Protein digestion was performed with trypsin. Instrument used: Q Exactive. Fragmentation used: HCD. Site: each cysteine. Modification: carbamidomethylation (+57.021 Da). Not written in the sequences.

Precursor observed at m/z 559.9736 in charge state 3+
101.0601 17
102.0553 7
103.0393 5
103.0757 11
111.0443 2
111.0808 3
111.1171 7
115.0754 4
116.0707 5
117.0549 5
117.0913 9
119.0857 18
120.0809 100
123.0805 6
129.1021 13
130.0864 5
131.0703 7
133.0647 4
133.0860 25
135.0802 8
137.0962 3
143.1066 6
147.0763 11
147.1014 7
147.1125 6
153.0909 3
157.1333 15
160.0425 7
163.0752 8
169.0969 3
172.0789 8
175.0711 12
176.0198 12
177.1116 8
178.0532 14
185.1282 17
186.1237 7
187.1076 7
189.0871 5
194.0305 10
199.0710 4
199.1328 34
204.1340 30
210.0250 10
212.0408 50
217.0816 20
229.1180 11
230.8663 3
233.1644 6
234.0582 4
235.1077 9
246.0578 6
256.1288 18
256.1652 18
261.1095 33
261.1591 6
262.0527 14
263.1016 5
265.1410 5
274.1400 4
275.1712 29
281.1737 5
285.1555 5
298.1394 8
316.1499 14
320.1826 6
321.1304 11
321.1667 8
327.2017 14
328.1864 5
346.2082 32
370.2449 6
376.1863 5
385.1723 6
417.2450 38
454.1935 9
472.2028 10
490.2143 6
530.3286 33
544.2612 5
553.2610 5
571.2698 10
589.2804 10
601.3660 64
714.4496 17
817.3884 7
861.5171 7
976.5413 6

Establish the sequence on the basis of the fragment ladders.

The uncharged mass of the precursor at m/z 559.9736 (3+) is 1676.899 Da.

In the y series, reading runs from the C-terminus and begins at water plus a proton (19.018):
y1 147.1125: +128.0947 = K
y2 204.1340: +57.0215 = G
y3 275.1712: +71.0372 = A
y4 346.2082: +71.0370 = A
y5 417.2450: +71.0368 = A
y6 530.3286: +113.0836 = L/I
y7 601.3660: +71.0374 = A
y8 714.4496: +113.0836 = L/I
y9 861.5171: +147.0675 = F
y10 976.5413: +115.0242 = D
Step from the last y ion to MH+: 701.36 = a gap of unknown composition

b-ion ladder, read starting at the N-terminus, from a single proton (1.007):
b2 175.0711: +174.0638 = tentatively S + S
b3 274.1400: +99.0689 = V
b5 490.2143: +216.0743 = possibly D + T, or E + S (order not shown)
b6 589.2804: +99.0661 = V
b8 817.3884: +228.1080 = possibly D + L/I, or E + V, or M + P (order not shown)

Across the two ladders, b 589.2804 to the complement of y 976.5413: 113.09 = L/I

That gives [gap 174.0638]V[gap 216.0743]VLDFLALAAAGK; these steps do not settle the rest. Read L as L or I.

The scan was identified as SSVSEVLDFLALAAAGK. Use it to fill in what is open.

The gap of 174.0638 is SS, calculated 174.064.
The gap of 216.0743 is SE, calculated 216.075.
Total: 1676.899 Da calculated, 1676.899 Da from the precursor.

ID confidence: near certain, 99%
Matched peaks:
102.0553 immonium E
120.0809 immonium F
129.1021 y1-H2O
130.0864 y1-NH3
147.0763 a2
147.1125 y1
157.1333 int LA-CO
175.0711 b2
185.1282 int LA
186.1237 y2-H2O
187.1076 y2-NH3
189.0871 int SE-CO
199.0710 int SE-H2O
204.1340 y2
217.0816 int SE
229.1180 int EV
233.1644 int FL-CO
235.1077 int DF-CO
256.1288 b3-H2O
256.1652 int ALA
261.1591 int FL
263.1016 int DF
274.1400 b3
275.1712 y3
298.1394 int VSE-H2O
316.1499 int VSE
327.2017 int ALAA
328.1864 int VLD
346.2082 y4
376.1863 int LDF
417.2450 y5
472.2028 b5-H2O
490.2143 b5
530.3286 y6
571.2698 b6-H2O
589.2804 b6
601.3660 y7
714.4496 y8
817.3884 b8
861.5171 y9
976.5413 y10